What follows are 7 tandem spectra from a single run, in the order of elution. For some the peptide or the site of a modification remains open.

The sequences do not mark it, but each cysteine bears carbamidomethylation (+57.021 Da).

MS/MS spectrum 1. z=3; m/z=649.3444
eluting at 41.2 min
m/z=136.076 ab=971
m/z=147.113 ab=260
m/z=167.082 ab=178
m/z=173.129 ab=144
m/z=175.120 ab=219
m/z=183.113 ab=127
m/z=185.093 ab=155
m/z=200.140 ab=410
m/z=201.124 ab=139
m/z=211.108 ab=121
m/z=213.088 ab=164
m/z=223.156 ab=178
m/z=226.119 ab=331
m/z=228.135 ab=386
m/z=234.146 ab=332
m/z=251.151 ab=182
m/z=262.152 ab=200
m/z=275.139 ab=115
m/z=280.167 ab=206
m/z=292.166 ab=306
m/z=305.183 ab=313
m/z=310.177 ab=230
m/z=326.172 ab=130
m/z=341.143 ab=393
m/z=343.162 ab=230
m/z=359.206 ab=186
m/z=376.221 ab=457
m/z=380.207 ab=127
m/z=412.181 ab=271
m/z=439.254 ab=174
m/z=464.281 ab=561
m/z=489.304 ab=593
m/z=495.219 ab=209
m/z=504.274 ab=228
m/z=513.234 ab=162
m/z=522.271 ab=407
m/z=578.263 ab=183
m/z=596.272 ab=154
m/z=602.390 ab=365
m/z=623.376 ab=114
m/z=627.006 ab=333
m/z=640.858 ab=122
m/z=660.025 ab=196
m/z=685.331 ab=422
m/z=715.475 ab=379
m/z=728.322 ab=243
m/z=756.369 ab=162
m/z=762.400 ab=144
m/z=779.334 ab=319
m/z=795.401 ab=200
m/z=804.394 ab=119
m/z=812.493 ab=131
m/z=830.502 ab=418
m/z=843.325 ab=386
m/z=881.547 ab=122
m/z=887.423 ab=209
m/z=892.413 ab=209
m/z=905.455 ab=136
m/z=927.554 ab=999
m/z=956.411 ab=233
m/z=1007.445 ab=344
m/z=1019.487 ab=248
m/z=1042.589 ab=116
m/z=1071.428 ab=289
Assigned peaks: {"y1 +K": 147.113, "y2 +S": 234.146, "y3 +A": 305.183, "y4 +A": 376.221, "y5 +L": 489.304, "y6 +I": 602.390, "y7 +L": 715.475, "y8 +S[Formyl]": 830.502, "y9 +P": 927.554, "y9²⁺": 464.281, "b2 +YK": 292.166, "b7": 804.394, "b9 +TN": 1019.487, "y8-H2O": 812.493, "b2-NH3": 275.139, "b6-H2O": 685.331, "b8-H2O": 887.423, "PS[Formyl]-CO internal": 185.093, "PS[Formyl] internal": 213.088, "PQ internal": 226.119, "PS[Formyl]L internal": 326.172, "PQDA internal": 412.181, "PS[Formyl]LI internal": 439.254, "PQDAT internal": 513.234, "PS[Formyl]LILA internal": 623.376, "Y immonium": 136.076}
Shortlist:
1. YKPQDATTNPS[Formyl]LILAASK (0.90)
Protein's organism: Gibberella zeae
Precursor neutral mass: 1945.011 Da

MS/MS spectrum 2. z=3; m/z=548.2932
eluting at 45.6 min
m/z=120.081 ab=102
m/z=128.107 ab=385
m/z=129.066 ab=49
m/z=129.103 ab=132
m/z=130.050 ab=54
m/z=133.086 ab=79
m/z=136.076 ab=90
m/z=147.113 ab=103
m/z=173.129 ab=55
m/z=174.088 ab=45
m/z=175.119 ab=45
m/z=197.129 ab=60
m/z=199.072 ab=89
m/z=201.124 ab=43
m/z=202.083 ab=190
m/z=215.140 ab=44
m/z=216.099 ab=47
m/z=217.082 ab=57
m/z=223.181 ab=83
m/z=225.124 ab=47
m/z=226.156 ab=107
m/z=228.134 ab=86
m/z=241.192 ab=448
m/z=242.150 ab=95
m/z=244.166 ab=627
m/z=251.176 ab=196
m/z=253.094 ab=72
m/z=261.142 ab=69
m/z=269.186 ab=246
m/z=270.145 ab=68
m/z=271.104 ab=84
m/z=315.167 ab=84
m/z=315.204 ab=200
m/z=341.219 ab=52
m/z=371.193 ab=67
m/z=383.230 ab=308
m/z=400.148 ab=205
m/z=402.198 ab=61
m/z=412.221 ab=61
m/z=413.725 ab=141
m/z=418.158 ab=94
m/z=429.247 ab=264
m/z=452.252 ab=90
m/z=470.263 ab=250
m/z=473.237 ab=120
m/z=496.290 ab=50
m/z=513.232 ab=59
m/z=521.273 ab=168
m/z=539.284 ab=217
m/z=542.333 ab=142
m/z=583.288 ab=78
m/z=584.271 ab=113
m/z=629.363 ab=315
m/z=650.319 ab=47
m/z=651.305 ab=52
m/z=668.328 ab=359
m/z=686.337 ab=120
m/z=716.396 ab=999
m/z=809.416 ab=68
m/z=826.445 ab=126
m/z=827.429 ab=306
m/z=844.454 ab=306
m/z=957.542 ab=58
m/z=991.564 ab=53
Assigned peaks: {"y1 +K": 147.113, "y2 +P": 244.166, "y3 +A": 315.204, "y4 +N": 429.247, "y5 +I": 542.333, "y6 +S": 629.363, "y7 +S": 716.396, "y8 +Q": 844.454, "y9 +I": 957.542, "b2 +[Acetyl]-LI": 269.186, "b3 +N": 383.230, "b4 +S": 470.263, "b6 +SE": 686.337, "y1-H2O": 129.103, "y2-H2O": 226.156, "y4-NH3": 412.221, "y8-H2O": 826.445, "y8-NH3": 827.429, "y8-H2O²⁺": 413.725, "b2-H2O": 251.176, "b4-H2O": 452.252, "b5-H2O": 539.284, "b6-H2O": 668.328, "a1": 128.107, "a2": 241.192, "SI-CO internal": 173.129, "NS-CO internal": 174.088, "SE-H2O internal": 199.072, "SI internal": 201.124, "NS internal": 202.083, "QS internal": 216.099, "SE internal": 217.082, "IN internal": 228.134, "IQ internal": 242.150, "INS internal": 315.167, "EIQ internal": 371.193, "INSS internal": 402.198, "NSSE internal": 418.158}
Shortlist:
1. [Acetyl]-LINSSEIQSSINAPK (0.85)
Precursor neutral mass: 1641.858 Da

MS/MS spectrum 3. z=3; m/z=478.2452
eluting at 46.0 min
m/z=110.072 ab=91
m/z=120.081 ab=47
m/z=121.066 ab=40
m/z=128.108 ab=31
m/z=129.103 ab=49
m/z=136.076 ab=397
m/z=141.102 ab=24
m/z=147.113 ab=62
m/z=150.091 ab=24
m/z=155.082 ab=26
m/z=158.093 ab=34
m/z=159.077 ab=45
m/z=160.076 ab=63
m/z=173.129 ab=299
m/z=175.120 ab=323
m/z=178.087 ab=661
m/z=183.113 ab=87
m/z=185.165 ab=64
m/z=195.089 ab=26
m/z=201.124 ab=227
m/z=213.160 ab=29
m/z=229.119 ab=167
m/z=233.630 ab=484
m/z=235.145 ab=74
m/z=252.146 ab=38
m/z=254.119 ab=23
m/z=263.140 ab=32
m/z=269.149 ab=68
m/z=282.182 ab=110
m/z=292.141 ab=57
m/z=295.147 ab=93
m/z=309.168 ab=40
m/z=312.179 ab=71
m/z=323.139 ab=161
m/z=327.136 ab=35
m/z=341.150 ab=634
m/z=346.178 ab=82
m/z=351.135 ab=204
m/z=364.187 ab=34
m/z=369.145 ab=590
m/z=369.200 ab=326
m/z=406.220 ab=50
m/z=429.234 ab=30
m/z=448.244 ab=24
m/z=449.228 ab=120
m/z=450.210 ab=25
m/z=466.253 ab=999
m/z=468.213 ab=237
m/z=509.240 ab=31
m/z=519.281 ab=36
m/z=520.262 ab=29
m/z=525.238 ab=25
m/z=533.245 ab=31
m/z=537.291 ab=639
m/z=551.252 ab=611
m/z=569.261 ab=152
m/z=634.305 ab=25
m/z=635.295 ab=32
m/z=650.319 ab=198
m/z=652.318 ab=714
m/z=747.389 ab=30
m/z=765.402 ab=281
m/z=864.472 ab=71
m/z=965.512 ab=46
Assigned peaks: {"y1 +R": 175.120, "y2 +H": 312.179, "y3 +G": 369.200, "y4 +P": 466.253, "y4²⁺": 233.630, "y5 +A": 537.291, "y5²⁺": 269.149, "y6 +D": 652.318, "y7 +I": 765.402, "y8 +V": 864.472, "y9 +T": 965.512, "b2 +[Acetyl]-YY": 369.145, "b3 +V": 468.213, "b4 +T": 569.261, "y1-NH3": 158.093, "y4-H2O": 448.244, "y4-NH3": 449.228, "y5-NH3": 520.262, "y6-H2O": 634.305, "y6-NH3": 635.295, "y7-H2O": 747.389, "b2-H2O": 351.135, "b4-H2O": 551.252, "b5-H2O": 650.319, "a1": 178.087, "a2": 341.150, "PG internal": 155.082, "VT-CO internal": 173.129, "VT-H2O internal": 183.113, "VI-CO internal": 185.165, "GH internal": 195.089, "VT internal": 201.124, "VI internal": 213.160, "ID internal": 229.119, "YV-CO internal": 235.145, "YV internal": 263.140, "PGH internal": 292.141, "YVT-H2O internal": 346.178, "YVT internal": 364.187, "TVID internal": 429.234, "H immonium": 110.072, "Y immonium": 136.076}
Shortlist:
1. [Acetyl]-YYVTVIDAPGHR (0.90)
Precursor neutral mass: 1431.714 Da

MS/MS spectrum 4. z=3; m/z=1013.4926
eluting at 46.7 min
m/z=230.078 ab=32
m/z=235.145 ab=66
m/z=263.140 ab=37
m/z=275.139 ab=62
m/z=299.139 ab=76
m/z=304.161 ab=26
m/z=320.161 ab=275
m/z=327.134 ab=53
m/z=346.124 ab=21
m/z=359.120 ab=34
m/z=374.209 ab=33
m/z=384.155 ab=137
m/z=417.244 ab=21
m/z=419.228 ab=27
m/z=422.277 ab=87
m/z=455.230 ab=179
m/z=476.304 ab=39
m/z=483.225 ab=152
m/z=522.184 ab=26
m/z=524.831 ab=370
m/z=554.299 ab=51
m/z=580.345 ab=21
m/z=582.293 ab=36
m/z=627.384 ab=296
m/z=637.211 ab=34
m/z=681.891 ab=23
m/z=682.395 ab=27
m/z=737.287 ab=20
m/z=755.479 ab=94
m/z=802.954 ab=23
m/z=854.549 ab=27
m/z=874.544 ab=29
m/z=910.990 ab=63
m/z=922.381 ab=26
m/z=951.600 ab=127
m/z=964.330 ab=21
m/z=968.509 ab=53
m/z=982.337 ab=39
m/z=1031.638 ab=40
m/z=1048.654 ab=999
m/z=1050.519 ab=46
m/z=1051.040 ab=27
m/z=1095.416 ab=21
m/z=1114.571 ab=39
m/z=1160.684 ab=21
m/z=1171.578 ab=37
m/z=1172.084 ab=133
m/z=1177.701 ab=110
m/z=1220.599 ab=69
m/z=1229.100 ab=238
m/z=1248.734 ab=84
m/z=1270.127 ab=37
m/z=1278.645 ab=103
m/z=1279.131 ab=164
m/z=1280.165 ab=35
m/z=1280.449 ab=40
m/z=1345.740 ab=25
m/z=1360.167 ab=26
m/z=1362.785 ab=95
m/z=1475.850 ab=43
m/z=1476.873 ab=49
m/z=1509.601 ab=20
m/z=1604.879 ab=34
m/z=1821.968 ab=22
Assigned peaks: {"y2 +ER": 304.161, "y3 +I": 417.244, "y5 +PI": 627.384, "y6 +K": 755.479, "y7 +V": 854.549, "y8 +P": 951.600, "y8²⁺": 476.304, "y9 +P": 1048.654, "y9²⁺": 524.831, "y10 +E": 1177.701, "y11 +A": 1248.734, "y12 +N": 1362.785, "y12²⁺": 681.891, "y13 +L": 1475.850, "y14²⁺ +E": 802.954, "y16²⁺ +SE": 910.990, "y17²⁺ +D": 968.509, "y19²⁺ +EY": 1114.571, "y20²⁺ +N": 1171.578, "y21²⁺ +N[Deamidated]": 1229.100, "y22²⁺ +V": 1278.645, "y23²⁺ +Y": 1360.167, "b3 +VGY": 320.161, "b4 +Y": 483.225, "b5 +V": 582.293, "y9-NH3": 1031.638, "y10-NH3": 1160.684, "y10-H2O²⁺": 580.345, "y12-NH3": 1345.740, "y21-NH3²⁺": 1220.599, "y22-NH3²⁺": 1270.127, "a4": 455.230, "a5": 554.299, "N[Deamidated]N internal": 230.078, "YV-CO internal": 235.145, "YV internal": 263.140, "YY-CO internal": 299.139, "YY internal": 327.134, "SEE internal": 346.124, "N[Deamidated]NE internal": 359.120, "GYY internal": 384.155, "PPVK internal": 422.277, "N[Deamidated]NEY internal": 522.184, "y12²⁺+i": 682.395}
Shortlist:
1. VGYYVN[Deamidated]NEYDSEELNAEPPVKPIIER (0.55)
2. VGYYVNN[Deamidated]EYDSEELNAEPPVKPIIER (0.40)
The peaks do not settle the modification site.
Protein's organism: Gibberella zeae
Precursor neutral mass: 3037.456 Da

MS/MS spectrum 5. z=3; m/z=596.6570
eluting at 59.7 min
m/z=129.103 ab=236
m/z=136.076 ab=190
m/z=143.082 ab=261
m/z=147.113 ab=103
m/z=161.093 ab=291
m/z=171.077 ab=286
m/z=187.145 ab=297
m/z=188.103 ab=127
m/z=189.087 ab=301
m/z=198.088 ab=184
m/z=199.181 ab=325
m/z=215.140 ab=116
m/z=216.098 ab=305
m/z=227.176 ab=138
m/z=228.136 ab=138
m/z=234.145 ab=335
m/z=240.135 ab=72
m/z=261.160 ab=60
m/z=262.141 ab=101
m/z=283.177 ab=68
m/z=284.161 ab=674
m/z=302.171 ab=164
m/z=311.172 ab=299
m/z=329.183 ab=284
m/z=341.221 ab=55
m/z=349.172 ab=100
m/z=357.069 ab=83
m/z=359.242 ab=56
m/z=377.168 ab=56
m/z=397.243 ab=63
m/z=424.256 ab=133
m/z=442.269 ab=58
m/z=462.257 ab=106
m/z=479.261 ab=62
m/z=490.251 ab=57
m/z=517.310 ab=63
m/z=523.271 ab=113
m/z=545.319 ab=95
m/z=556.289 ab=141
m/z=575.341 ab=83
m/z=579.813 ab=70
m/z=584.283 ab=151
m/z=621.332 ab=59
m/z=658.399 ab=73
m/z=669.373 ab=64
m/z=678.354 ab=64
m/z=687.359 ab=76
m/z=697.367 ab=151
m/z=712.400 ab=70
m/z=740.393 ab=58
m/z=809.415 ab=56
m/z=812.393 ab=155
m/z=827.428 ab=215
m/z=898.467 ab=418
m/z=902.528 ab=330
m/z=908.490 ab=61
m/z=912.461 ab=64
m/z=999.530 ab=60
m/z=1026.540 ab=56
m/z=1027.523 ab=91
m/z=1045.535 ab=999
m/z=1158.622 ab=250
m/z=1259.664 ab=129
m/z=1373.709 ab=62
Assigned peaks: {"y1 +K": 147.113, "y2 +S": 234.145, "y3 +D": 349.172, "y4 +I": 462.257, "y5 +L": 575.341, "y6 +H": 712.400, "y7 +S[Formyl]": 827.428, "y8 +A": 898.467, "y9 +F": 1045.535, "y9²⁺": 523.271, "y10 +I": 1158.622, "y10²⁺": 579.813, "y11 +T": 1259.664, "y12 +N": 1373.709, "y12²⁺": 687.359, "b2 +ST": 189.087, "b3 +L": 302.171, "y1-H2O": 129.103, "y7-H2O": 809.415, "y9-H2O": 1027.523, "y11-H2O²⁺": 621.332, "y12-H2O²⁺": 678.354, "b2-H2O": 171.077, "b3-H2O": 284.161, "b4-H2O": 397.243, "a2": 161.093, "TL-CO internal": 187.145, "NT-CO internal": 188.103, "NT-H2O internal": 198.088, "LI-CO internal": 199.181, "TL internal": 215.140, "NT internal": 216.098, "LI internal": 227.176, "IN internal": 228.136, "IF internal": 261.160, "INT-H2O internal": 311.172, "INT internal": 329.183, "LIN internal": 341.221, "TLIN internal": 442.269, "S[Formyl]HLI internal": 479.261}
Shortlist:
1. STLINTIFAS[Formyl]HLIDSK (0.85)
Protein's organism: Gibberella zeae
Precursor neutral mass: 1786.949 Da

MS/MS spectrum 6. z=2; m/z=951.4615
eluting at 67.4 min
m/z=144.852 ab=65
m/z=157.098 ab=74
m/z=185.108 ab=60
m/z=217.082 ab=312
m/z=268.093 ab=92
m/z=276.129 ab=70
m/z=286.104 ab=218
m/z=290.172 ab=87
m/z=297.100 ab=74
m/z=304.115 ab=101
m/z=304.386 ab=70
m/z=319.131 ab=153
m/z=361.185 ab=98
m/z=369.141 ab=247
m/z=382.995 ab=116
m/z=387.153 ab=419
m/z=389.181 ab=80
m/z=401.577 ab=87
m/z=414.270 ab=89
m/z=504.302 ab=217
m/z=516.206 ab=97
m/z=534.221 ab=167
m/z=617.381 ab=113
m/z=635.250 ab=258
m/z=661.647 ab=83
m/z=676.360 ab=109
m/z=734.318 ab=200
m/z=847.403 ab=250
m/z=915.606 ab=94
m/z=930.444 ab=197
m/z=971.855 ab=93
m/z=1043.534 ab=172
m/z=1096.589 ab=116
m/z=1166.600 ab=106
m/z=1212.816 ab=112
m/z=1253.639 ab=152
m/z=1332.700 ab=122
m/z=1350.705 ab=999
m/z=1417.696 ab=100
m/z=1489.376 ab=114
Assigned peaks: {"y2 +E[Methyl]K": 290.172, "y4 +TI": 504.302, "y5 +I": 617.381, "y10": 1166.600, "y11 +S": 1253.639, "y12 +P": 1350.705, "b2 +TD": 217.082, "b3 +S": 304.115, "y12-H2O": 1332.700, "b3-H2O": 286.104, "b4-H2O": 387.153, "b5-H2O": 534.221, "FPSG internal": 389.181, "PSGFMD internal": 635.250}
Shortlist:
1. TDSTFPSGFMDVITIE[Methyl]K (0.90)
Protein's organism: Gibberella zeae
Precursor neutral mass: 1900.908 Da

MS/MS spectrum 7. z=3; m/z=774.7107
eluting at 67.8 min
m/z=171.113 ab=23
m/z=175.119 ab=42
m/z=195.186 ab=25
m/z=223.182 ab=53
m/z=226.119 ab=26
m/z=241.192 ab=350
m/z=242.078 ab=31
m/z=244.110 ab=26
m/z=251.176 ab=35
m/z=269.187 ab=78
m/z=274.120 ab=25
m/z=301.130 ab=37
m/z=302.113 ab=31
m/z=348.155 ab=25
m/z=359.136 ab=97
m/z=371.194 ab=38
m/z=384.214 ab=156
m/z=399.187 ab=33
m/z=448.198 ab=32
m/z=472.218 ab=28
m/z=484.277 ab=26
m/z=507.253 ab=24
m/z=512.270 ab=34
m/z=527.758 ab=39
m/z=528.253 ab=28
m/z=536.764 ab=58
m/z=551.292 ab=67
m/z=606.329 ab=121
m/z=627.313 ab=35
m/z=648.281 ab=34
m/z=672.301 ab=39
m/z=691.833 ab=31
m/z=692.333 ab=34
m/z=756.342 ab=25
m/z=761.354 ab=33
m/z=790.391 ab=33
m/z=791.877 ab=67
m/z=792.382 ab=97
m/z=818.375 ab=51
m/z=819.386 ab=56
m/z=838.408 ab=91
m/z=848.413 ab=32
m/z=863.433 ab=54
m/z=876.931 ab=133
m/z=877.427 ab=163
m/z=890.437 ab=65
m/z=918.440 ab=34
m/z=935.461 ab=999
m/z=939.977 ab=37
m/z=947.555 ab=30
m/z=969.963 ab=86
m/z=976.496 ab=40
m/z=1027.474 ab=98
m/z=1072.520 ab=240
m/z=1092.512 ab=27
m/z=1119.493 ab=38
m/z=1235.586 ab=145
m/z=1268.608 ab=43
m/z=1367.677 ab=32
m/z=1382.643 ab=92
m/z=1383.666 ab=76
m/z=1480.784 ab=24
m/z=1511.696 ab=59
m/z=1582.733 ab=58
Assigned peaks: {"y1 +R": 175.119, "y4 +YNV": 551.292, "y7 +GTE": 838.408, "y8 +P": 935.461, "y9 +H": 1072.520, "y9²⁺": 536.764, "y10 +Y": 1235.586, "y11 +F": 1382.643, "y11²⁺": 691.833, "y12 +E": 1511.696, "y13 +A": 1582.733, "y13²⁺": 791.877, "y14²⁺ +L": 848.413, "y15²⁺ +G": 876.931, "y16²⁺ +W": 969.963, "y17²⁺ +D": 1027.474, "b2 +[Acetyl]-LI": 269.187, "b3 +D": 384.214, "b5 +WG": 627.313, "y8-NH3": 918.440, "y9-H2O²⁺": 527.758, "y9-NH3²⁺": 528.253, "b2-H2O": 251.176, "a2": 241.192, "GL internal": 171.113, "WG internal": 244.110, "DW-CO internal": 274.120, "YH internal": 301.130, "DW internal": 302.113, "AEF internal": 348.155, "DWG internal": 359.136, "GLAE internal": 371.194, "FYH internal": 448.198, "IDWG internal": 472.218, "y11²⁺+i": 692.333, "y13²⁺+i": 792.382, "y15²⁺+i": 877.427}
Shortlist:
1. [Acetyl]-LIDWGLAEFYHPGTEYNVR (0.75)
Precursor neutral mass: 2321.110 Da

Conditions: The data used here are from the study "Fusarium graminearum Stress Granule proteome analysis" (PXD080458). Source species: Fusarium graminearum. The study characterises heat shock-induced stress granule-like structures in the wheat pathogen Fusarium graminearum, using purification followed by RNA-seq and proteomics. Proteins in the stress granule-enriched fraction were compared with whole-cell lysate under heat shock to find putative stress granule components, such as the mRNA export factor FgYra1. Stress granule-enriched fraction separated by SDS-PAGE; bands excised and trypsin digested; EASY-nLC-1000 with PepMap C18, 90 min gradient; Q Exactive, positive mode, data-dependent top-10 HCD. The proteins were cleaved with trypsin. Analysis was carried out on Q Exactive.